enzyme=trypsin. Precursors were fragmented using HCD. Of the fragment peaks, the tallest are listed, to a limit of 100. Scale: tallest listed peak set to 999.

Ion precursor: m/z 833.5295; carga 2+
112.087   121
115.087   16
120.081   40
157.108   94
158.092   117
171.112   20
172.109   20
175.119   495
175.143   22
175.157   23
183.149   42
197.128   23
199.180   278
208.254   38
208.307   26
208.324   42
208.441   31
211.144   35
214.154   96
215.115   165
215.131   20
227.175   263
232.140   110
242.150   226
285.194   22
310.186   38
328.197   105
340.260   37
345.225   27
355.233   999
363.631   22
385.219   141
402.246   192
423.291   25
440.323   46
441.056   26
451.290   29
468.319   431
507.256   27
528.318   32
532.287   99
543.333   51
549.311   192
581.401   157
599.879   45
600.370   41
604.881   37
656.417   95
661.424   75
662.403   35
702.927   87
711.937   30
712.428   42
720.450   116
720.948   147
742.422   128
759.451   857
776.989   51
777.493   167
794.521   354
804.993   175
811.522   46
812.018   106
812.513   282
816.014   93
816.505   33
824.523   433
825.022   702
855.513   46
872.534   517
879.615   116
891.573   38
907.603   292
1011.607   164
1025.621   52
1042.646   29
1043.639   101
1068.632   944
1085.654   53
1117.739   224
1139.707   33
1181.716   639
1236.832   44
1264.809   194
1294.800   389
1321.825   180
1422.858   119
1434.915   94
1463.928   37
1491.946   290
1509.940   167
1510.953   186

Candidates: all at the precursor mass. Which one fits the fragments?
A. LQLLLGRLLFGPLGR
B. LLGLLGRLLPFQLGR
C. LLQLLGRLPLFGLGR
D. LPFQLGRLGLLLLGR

C fits best.

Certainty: almost certain, 99%
What each peak is: 175.119 -> y1 +R; 232.140 -> y2 +G; 345.225 -> y3 +L; 402.246 -> y4 +G; 549.311 -> y5 +F; 662.403 -> y6 +L; 759.451 -> y7 +P; 872.534 -> y8 +L; 1085.654 -> y10 +GR; 543.333 -> y10^2; 599.879 -> y11^2 +L; 656.417 -> y12^2 +L; 720.450 -> y13^2 +Q; 776.989 -> y14^2 +L; 227.175 -> b2 +LL; 355.233 -> b3 +Q; 468.319 -> b4 +L; 581.401 -> b5 +L; 794.521 -> b7 +GR; 907.603 -> b8 +L; 1117.739 -> b10 +PL; 1264.809 -> b11 +F; 1321.825 -> b12 +G; 661.424 -> b12^2; 1434.915 -> b13 +L; 1491.946 -> b14 +G; 157.108 -> y1-18; 158.092 -> y1-17; 215.115 -> y2-17; 328.197 -> y3-17; 385.219 -> y4-17; 532.287 -> y5-17; 742.422 -> y7-17; 855.513 -> y8-17; 1011.607 -> y9-17; 1068.632 -> y10-17; 1181.716 -> y11-17; 1294.800 -> y12-17; 1422.858 -> y13-17; 711.937 -> y13-17^2; 451.290 -> b4-17; 777.493 -> b7-17; 199.180 -> a2; 440.323 -> a4; 879.615 -> a8; 824.523 -> parent-18^2; 825.022 -> parent-17^2; 171.112 -> internal-LG; 183.149 -> internal-LP-28; 211.144 -> internal-LP; 214.154 -> internal-LQ-28; 242.150 -> internal-LQ; 528.318 -> internal-PLFGL; 112.087 -> immonium R-17; 120.081 -> immonium F; 720.948 -> y13^2+i